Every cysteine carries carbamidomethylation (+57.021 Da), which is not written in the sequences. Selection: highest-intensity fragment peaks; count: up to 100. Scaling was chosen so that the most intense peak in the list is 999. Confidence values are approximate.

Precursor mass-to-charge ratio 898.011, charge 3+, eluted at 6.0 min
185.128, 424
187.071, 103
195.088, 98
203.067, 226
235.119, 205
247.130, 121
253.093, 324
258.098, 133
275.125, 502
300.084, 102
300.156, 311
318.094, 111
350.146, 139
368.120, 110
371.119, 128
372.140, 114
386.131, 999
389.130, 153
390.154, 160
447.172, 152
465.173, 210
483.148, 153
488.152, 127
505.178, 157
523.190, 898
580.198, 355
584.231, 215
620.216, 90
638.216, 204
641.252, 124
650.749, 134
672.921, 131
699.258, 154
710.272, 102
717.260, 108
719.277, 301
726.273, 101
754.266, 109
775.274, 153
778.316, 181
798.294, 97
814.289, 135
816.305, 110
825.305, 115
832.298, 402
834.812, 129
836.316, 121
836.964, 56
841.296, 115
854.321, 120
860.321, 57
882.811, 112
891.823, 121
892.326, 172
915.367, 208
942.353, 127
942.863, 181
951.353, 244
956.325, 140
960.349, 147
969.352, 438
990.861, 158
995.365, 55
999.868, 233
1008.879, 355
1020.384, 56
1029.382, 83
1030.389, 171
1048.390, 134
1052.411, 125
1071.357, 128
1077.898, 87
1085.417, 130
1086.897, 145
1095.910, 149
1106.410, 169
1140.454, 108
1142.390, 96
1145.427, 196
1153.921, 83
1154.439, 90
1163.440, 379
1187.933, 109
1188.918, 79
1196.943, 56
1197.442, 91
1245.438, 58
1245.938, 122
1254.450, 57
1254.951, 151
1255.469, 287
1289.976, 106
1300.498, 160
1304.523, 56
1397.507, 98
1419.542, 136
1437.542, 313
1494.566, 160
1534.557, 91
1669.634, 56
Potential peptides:
  IADSDSSPHDDDHHGHHGHDHHDD - very high, 99%
Mods: none
Formula: C107H142N40O44
Explained intensity: 74%
Cleavages seen: 18 of 23
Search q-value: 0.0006
Protein: Superoxide dismutase copper/zinc binding domain-containing protein (DPMN_117744, A0A9D4JL19)
Protein positions: 242-265
Residues whose order the peaks leave open: S4-D5, H22-D24
Explained peaks: y(3) at 386.13, y(4) at 523.19, y(5) at 638.22, y(6) at 775.27, y(7) at 832.30, y(8) at 969.35, y(9) at 1106.41, y(10) at 1163.44, y(11) at 1300.50, y(11)++ at 650.75, y(12) at 1437.54, y(12)++ at 719.28, y(15)++ at 891.82, y(16)++ at 960.35, y(17)++ at 1008.88, y(19)++ at 1095.91, y(21)++ at 1196.94, y(21)+++ at 798.29, y(22)++ at 1254.45, y(23)++ at 1289.98, y(23)+++ at 860.32, b(2) at 185.13, b(3) at 300.16, b(11) at 1140.45, b(12) at 1255.47, b(20)++ at 1085.42, y(3)-H2O at 368.12, y(4)-H2O at 505.18, y(4)-H2O++ at 253.09, y(5)-H2O at 620.22, y(7)-H2O at 814.29, y(8)-H2O at 951.35, y(10)-H2O at 1145.43, y(12)-H2O at 1419.54, y(12)-H2O++ at 710.27, y(13)-H2O at 1534.56, y(14)-H2O++ at 825.31, y(15)-H2O++ at 882.81, y(17)-H2O++ at 999.87, y(19)-H2O++ at 1086.90, y(21)-H2O++ at 1187.93, y(22)-H2O++ at 1245.44, precursor-NH3+++ at 892.33, internal-AD at 187.07, internal-HG at 195.09, internal-DS at 203.07, internal-PH at 235.12, internal-HH-CO at 247.13, internal-HH at 275.13, internal-DSD-H2O at 300.08, internal-DSD at 318.09, internal-PHD at 350.15, internal-ADSD at 389.13, internal-DHH at 390.15, internal-DHHG at 447.17, internal-PHDD at 465.17, internal-HDDD at 483.15, internal-PHDDD at 580.20, internal-PHDDDH at 717.26, y(21)++ isotope at 1197.44, y(22)-H2O++ isotope at 1245.94, y(22)++ isotope at 1254.95

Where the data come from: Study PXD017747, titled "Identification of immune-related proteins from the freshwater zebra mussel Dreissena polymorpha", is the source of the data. Sampled organism(s): Dreissena polymorpha. Digestion was done with trypsin. Instrument for these spectra: Q Exactive HF.